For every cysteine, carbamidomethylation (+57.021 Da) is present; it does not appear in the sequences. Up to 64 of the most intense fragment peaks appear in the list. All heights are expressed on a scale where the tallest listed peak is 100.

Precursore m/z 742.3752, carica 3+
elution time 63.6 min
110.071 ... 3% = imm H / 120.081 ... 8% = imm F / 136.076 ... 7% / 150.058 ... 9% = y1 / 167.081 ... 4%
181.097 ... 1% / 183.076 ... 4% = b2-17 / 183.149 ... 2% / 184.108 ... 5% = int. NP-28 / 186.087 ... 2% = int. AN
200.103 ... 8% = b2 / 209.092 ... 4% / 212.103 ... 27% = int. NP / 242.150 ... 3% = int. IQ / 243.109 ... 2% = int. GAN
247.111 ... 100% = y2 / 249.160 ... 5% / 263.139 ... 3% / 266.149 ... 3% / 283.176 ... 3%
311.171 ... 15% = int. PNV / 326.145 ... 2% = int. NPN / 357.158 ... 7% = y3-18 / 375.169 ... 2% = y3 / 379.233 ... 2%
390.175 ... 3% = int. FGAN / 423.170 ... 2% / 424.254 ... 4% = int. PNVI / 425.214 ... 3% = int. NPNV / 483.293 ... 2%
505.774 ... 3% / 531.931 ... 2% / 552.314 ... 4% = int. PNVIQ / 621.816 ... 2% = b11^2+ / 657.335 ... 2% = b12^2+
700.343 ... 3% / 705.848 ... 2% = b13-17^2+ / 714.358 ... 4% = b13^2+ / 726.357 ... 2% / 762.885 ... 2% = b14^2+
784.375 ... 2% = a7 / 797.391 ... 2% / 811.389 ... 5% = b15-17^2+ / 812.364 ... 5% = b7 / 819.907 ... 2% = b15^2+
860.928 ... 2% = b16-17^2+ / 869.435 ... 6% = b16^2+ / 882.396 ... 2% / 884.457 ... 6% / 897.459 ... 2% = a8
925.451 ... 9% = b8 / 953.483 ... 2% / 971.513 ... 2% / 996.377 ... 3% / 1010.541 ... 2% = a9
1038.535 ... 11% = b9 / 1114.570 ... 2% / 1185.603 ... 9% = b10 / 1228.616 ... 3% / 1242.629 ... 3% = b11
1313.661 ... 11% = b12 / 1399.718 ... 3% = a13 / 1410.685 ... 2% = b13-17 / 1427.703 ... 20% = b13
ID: AQEQFAHLLFGANPNVIQPM, confident
Modified residues: none
Formula: C101H153N27O28S
Calculated mass: 2224.1099 Da
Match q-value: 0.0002
Peptide ends: one end was not made by the enzyme
Order taken from the database: A1-Q2, E3-H7

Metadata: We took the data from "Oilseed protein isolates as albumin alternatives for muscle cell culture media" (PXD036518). Alkaline extraction (pH 12.5), acid precipitation (pH 4.5), resolubilization at pH 7.2, 3 kDa ultrafiltration; DTT/IAA, S-trap trypsin digestion; nanoLC C18 100-min gradient, Orbitrap Exploris 480 DDA. Experimental condition: organism: Brassica napus; material: rapeseed protein isolate; extract: alkaline extraction, acid precipitation, soluble at pH 7.2, ultrafiltration 3 kDa. The protease here was trypsin. Recorded with HCD fragmentation (instrument: Orbitrap Exploris 480).